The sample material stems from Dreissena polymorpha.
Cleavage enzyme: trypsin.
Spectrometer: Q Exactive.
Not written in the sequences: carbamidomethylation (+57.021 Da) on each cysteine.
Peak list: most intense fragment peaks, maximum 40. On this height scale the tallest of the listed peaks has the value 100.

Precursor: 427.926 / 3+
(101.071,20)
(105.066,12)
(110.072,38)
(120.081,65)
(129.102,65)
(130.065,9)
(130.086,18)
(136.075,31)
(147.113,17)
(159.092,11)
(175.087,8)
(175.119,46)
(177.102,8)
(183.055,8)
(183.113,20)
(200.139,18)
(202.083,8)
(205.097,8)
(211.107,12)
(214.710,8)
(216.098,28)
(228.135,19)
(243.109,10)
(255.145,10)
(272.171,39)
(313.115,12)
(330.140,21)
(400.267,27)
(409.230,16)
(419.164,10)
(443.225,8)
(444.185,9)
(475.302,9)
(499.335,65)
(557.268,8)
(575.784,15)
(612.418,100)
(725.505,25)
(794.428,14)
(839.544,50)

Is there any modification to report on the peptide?
No modifications to list.

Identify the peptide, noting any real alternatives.
1. INSQNIIVKPR, almost certain

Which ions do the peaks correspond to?
101.071	Q immonium
175.119	y1
200.139	a2
202.083	int. NS
211.107	b2-NH3
216.098	int. SQ
228.135	b2
243.109	int. QN
255.145	y2-NH3
272.171	y2
330.140	int. NSQ
400.267	y3
443.225	b4
444.185	int. NSQN
499.335	y4
557.268	b5
612.418	y5
725.505	y6
839.544	y7

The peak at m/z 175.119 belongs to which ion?
m/z 175.119 represents y1, namely the last residue (R), charge 1+.